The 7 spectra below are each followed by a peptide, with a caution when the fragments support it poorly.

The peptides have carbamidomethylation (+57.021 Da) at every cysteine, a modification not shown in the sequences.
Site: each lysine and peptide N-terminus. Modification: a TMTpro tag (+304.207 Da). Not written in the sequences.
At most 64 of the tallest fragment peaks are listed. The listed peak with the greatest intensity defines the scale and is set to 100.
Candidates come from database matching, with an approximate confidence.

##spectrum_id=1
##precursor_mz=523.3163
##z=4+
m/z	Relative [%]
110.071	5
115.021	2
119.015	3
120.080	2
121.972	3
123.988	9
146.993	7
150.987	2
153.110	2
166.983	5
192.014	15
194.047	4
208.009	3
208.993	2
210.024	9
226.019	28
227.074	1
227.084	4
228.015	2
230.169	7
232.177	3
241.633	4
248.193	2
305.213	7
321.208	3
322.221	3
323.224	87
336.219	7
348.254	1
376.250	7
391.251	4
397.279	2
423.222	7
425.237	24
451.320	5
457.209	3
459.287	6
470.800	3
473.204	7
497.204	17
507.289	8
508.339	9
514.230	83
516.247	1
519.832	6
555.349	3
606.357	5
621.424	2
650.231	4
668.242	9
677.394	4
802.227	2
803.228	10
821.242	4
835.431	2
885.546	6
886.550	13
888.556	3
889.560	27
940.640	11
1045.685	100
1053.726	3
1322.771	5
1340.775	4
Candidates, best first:
1) AMVASGSELGKK (0.90)
Modified residues: only the fixed ones
Matched peaks: 305.213 -> intact tag, 348.254 -> a1, 376.250 -> b1, 451.320 -> y1, 507.289 -> b2, 606.357 -> b3, 677.394 -> b4, 940.640 -> y3, 1053.726 -> y4

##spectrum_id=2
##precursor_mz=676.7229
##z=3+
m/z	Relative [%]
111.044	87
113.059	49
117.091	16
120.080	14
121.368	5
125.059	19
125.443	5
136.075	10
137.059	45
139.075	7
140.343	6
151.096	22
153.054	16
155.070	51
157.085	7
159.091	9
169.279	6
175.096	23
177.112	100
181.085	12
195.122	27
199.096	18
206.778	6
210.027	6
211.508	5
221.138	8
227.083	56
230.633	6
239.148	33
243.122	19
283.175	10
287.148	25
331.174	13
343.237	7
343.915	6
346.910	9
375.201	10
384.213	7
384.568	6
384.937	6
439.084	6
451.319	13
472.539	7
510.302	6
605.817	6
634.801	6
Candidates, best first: none found

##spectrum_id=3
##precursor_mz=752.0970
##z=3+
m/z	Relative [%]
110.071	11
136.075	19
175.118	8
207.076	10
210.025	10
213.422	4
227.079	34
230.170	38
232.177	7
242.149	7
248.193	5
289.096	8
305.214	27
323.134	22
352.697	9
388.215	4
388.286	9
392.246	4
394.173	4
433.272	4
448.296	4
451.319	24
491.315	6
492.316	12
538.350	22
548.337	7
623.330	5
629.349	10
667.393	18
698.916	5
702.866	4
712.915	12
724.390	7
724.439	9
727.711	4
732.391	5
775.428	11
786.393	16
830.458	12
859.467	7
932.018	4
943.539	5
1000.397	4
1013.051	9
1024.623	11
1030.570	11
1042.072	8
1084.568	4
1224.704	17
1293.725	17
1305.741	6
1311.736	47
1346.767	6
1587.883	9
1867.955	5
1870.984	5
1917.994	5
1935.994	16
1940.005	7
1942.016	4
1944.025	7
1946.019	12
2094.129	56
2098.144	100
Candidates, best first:
1) SKAEAESLYQSK via the M+1 peak (0.90)
Modified residues: only the fixed ones
Matched peaks: 136.075 -> Y immonium, 305.214 -> intact tag, 392.246 -> b1, 448.296 -> b3²⁺, 451.319 -> y1, 538.350 -> y2, 548.337 -> b5²⁺, 712.915 -> b8²⁺, 1024.623 -> b4, 1224.704 -> b6, 1293.725 -> b7-H2O, 1311.736 -> b7, 1587.883 -> b9

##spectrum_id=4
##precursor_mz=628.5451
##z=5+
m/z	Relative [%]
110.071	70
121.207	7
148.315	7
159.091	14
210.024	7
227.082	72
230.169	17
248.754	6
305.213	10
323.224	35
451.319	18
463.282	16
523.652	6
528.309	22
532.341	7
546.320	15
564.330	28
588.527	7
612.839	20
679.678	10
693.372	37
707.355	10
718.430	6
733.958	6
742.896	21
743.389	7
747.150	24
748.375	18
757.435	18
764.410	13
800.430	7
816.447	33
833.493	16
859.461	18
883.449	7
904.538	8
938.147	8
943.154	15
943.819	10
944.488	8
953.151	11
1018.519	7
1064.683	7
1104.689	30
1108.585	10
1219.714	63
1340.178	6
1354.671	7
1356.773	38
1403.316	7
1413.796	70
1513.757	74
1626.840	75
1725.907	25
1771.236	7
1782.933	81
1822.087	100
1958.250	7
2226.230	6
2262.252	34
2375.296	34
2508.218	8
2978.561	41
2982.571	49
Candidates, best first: no peptide assigned

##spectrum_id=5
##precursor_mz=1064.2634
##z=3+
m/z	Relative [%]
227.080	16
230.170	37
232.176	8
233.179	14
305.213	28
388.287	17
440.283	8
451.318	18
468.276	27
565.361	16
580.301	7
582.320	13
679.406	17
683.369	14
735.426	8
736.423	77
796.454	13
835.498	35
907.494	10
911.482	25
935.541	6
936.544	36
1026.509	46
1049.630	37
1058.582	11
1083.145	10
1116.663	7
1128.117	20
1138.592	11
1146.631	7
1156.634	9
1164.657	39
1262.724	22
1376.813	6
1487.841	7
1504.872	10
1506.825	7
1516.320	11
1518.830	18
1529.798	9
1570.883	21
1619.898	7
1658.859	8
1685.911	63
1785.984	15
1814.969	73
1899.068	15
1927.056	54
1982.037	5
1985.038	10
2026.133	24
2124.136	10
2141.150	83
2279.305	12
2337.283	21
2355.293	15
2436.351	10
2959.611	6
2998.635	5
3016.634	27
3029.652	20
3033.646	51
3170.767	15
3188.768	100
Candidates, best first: unassigned

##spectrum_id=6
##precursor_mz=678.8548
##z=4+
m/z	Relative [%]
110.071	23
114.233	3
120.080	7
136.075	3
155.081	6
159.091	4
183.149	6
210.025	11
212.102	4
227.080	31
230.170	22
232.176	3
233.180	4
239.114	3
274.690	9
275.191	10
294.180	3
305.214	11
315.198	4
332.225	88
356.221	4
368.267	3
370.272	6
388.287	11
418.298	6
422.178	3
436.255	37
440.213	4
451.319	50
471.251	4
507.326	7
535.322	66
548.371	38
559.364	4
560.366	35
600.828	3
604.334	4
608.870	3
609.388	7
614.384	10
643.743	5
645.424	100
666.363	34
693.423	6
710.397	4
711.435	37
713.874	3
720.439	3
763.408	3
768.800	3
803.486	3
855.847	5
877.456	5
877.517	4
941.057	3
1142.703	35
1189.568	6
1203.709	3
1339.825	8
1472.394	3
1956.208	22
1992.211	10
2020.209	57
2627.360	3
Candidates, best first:
1) MVMPGGIDVHTHFQM(ox)PYK (0.90)
Modified residues: oxidation on M15
Matched peaks: 110.071 -> H immonium, 120.080 -> F immonium, 136.075 -> Y immonium, 212.102 -> int(PGG), 305.214 -> intact tag, 356.221 -> y3²⁺, 436.255 -> b1, 440.213 -> int(PGGID), 451.319 -> y1, 507.326 -> a2, 535.322 -> b2, 614.384 -> y2, 666.363 -> b3, 693.423 -> y3-H2O, 711.435 -> y3, 763.408 -> b4, 877.456 -> b6

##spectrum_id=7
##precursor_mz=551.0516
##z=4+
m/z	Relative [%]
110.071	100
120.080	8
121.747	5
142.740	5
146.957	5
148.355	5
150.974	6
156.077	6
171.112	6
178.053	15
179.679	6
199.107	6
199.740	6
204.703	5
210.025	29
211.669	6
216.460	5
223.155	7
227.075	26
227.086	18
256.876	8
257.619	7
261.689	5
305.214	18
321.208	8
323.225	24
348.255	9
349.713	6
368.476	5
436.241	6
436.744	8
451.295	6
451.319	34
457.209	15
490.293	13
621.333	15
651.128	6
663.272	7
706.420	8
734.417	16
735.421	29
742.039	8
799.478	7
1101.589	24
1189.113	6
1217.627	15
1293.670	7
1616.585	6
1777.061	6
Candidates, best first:
1) GQMLHIPTMENGHK (0.90)
Modified residues: only the fixed ones
Matched peaks: 110.071 -> H immonium, 305.214 -> intact tag, 436.241 -> b5²⁺, 451.319 -> y1, 490.293 -> b2, 621.333 -> b3, 706.420 -> a4, 734.417 -> b4, 1217.627 -> y8

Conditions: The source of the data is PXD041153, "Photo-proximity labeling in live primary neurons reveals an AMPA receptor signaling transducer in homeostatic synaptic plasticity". Species of origin: Rattus norvegicus. The enzyme used for digestion was trypsin. The measurements were made on Orbitrap Exploris 480. Where isotope peaks gave a fragment's charge, it was converted to its singly charged m/z.